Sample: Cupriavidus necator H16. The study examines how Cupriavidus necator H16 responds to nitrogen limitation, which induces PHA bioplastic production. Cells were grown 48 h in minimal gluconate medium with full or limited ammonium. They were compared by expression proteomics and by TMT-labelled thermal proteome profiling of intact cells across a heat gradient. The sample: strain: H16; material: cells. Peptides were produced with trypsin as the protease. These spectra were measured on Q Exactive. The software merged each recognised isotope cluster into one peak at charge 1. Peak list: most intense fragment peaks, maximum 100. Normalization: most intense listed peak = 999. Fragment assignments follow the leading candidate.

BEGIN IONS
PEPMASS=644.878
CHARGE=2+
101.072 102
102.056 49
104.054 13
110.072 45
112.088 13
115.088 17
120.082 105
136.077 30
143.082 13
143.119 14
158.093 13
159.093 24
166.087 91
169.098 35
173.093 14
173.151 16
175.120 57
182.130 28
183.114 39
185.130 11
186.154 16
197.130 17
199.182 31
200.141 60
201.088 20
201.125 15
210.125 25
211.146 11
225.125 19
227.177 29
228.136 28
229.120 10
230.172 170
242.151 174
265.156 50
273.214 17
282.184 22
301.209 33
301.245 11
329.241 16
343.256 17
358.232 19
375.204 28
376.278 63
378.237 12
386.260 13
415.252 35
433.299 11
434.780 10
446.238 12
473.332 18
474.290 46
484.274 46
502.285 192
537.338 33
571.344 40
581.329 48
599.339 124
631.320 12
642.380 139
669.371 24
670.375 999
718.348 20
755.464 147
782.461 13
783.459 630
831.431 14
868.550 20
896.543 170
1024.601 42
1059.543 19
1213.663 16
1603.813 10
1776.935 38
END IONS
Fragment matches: 166.09 y1 +F | 265.16 y2 +V | 301.21 b1 +[TMT6plex]-A | 358.23 b2 +G | 415.25 b3 +G | 502.29 b4 +S | 599.34 b5 +P | 670.38 b6 +A | 783.46 b7 +I | 896.54 b8 +L | 1024.60 b9 +Q | 375.20 y3-H2O | 484.27 b4-H2O | 581.33 b5-H2O | 273.21 a1 | 474.29 a4 | 571.34 a5 | 642.38 a6 | 755.46 a7 | 868.55 a8 | 169.10 internal PA | 185.13 internal AI | 199.18 internal IL-CO | 200.14 internal QV-CO | 227.18 internal IL | 228.14 internal QV | 242.15 internal LQ | 282.18 internal PAI | 101.07 imm. Q | 120.08 imm. F | 230.17 cleaved tag
Top hit: [TMT6plex]-AGGSPAILQVF
Estimated confidence: 0.99
Modifications: a TMT 6/10/11-plex tag on the N-terminus
Elemental formula: C57[13C]4H98N13[15N]O16
Calculated monoisotopic mass: 1287.7390 Da
Explained intensity: 80%
Backbone bonds with an ion: 10 of 10
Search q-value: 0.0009
Source protein: sn-glycerol-3-phosphate-binding periplasmic protein UgpB (ugpB, Q0K995)
Residues: 79-89
Peptide ends: one end was not made by the enzyme
Order not fixed by the main ion series: none